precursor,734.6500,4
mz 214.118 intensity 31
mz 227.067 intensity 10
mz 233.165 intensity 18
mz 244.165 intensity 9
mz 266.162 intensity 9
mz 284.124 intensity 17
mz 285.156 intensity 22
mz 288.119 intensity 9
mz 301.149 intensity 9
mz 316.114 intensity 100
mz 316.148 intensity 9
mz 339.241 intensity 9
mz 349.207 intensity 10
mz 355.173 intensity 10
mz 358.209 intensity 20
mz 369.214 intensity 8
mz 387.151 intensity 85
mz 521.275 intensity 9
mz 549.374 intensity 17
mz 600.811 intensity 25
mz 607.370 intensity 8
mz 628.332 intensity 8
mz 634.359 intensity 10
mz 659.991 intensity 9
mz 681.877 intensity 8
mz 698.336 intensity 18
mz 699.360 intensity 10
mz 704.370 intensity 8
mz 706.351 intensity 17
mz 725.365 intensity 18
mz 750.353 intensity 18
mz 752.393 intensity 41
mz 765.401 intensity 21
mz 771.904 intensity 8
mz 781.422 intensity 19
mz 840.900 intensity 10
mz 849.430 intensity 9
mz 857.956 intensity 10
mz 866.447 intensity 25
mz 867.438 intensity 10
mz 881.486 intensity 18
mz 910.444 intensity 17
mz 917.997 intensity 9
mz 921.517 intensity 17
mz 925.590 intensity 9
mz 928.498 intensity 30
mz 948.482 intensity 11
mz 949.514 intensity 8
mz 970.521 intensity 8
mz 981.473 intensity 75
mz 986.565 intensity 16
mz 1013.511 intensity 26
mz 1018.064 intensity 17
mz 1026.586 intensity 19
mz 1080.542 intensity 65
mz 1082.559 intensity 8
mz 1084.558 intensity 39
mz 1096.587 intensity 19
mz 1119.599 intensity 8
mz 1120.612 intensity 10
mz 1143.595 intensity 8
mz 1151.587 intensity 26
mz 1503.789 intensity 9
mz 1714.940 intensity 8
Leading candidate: VNSLDPAWPIKPLPPNVNTSSIHVNPK picked at isotope +1 (confidence 0.75) or VN[+0.9840]SLDPAWPIKPLPPNVNTSSIHVNPK (confidence 0.15)
The extra dalton could be deamidation or an isotope peak.
Organism: Homo sapiens; Observed mass: 2934.571 Da (M+1 peak)
Identified fragments, taking the likeliest candidate: 214.118 b(2), 244.165 y(2), 284.124 b(3)-17, 301.149 b(3), 358.209 y(3), 752.393 y(14)^2+, 881.486 y(8), 921.517 y(17)^2+, 1018.064 y(19)-17^2+, 1026.586 y(19)^2+, 1096.587 y(10), 1503.789 y(14)

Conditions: Sample species: Homo sapiens. The sample: run type: fraction series; strain: Hep3B; material: cells; health: hepatocellular carcinoma; method: Q Exactive, data-dependent LC-MS/MS; fraction: fraction 15. These are HCD spectra.